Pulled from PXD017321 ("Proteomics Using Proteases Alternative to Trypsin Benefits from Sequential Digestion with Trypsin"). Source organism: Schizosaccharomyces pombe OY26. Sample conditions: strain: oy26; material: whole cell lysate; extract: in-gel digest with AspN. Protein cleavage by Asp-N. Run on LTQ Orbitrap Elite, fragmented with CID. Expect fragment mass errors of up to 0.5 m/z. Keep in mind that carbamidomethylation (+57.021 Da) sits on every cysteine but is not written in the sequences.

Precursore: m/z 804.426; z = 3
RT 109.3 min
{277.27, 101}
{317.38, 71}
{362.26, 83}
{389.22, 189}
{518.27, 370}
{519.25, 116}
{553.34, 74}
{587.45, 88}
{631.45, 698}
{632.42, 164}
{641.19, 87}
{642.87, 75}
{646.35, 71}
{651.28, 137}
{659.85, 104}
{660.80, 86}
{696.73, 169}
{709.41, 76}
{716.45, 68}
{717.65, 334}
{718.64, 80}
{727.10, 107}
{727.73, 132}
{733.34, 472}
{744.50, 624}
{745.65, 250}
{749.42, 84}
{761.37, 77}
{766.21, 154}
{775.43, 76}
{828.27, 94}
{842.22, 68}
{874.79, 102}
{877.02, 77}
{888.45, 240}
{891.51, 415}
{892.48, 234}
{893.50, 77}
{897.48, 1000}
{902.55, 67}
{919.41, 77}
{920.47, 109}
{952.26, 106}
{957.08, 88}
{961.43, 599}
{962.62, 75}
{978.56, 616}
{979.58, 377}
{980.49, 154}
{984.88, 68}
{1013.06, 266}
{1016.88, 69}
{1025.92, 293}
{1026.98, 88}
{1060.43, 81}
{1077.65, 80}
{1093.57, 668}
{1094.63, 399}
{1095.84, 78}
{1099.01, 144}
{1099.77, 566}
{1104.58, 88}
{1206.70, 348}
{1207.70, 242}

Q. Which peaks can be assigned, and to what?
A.
389.22,y3 +ITR
518.27,y4 +E
631.45,y5 +I
744.50,y6 +L
891.51,y7 +F
978.56,y8 +S
1093.57,y9 +D
1206.70,y10 +L
696.73,y12^2 +GK
897.48,y15^2 +WNT
961.43,y16^2 +K
641.19,y16^3
1025.92,y17^2 +E
1099.01,y18^2 +F
733.34,y18^3
766.21,y19^3 +V
362.26,b3 +DVF
919.41,b7
1077.65,b9 +TG
659.85,b11^2 +KL
717.65,b12^2 +D
761.37,b13^2 +S
952.26,y16-H2O^2
1060.43,b9-NH3
651.28,b11-NH3^2 or b11-H2O^2
519.25,y4 13C
632.42,y5 13C
745.65,y6 13C
892.48,y7 13C
979.58,y8 13C
1094.63,y9 13C
1207.70,y10 13C

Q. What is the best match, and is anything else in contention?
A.
1. DVFEKWNTGKLDSFLIEITR	99%

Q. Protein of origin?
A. 6-phosphogluconate dehydrogenase, decarboxylating (SPBC660.16, P78812), residues 221 to 240.

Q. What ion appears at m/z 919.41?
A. m/z 919.41 is b7: the first 7 residues (DVFEKWN), charge 1+.

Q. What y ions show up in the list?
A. y3, y4, y5, y6, y7, y8, y9, y10, y12, y15, y16, y17, y18 and y19.